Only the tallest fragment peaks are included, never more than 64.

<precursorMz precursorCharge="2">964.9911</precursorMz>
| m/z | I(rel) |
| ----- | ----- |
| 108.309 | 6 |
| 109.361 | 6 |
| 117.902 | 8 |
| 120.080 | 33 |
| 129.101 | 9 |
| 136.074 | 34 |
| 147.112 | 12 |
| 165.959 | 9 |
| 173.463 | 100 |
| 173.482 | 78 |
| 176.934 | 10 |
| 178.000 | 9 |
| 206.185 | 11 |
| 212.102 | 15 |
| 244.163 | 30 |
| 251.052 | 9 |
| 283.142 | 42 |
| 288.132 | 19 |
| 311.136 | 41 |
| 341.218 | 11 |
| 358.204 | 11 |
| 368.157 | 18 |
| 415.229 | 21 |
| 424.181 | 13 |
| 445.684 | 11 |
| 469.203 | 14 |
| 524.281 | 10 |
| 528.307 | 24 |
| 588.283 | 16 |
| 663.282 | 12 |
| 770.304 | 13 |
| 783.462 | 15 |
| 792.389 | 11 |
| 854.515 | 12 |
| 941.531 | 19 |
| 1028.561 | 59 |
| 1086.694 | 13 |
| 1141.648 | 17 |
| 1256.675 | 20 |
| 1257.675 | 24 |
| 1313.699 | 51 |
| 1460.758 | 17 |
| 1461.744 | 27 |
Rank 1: YFGTFGN[+0.9840]LSSAAAILGNPK
Probability correct: 99%
Alternative assignments: nothing close
PTMs: deamidation on N7
Calculated monoisotopic mass: 1927.9680 Da
Precursor mass error: -0.2 ppm
Matched intensity: 57%
Taxon: Labeo rohita
Order not shown by the fragments: Y1-F2, S10-A11, A12-I14
Labelled peaks: Imm-F 120.080, y1-H2O 129.101, Imm-Y 136.074, y1 147.112, internal NP 212.102, y2 244.163, a2 283.142, b2 311.136, y3 358.204, b3 368.157, y4 415.229, b4 469.203, y5 528.307, b7-H2O 770.304, y8 783.462, y10 941.531, y11 1028.561, y12 1141.648, y13 1256.675, y13 isotope 1257.675, y14 1313.699, y15 1460.758

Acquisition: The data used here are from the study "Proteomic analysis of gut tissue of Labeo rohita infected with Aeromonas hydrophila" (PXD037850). The sample was sourced from Labeo rohita. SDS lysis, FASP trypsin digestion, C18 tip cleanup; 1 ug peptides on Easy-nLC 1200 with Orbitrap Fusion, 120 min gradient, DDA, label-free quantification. Sample details: material: intestine tissue; treatment: vehicle (PBS injection); time: 48 hours post infection. The peptides come from proteins digested with trypsin. Run on Orbitrap Fusion, fragmented with HCD.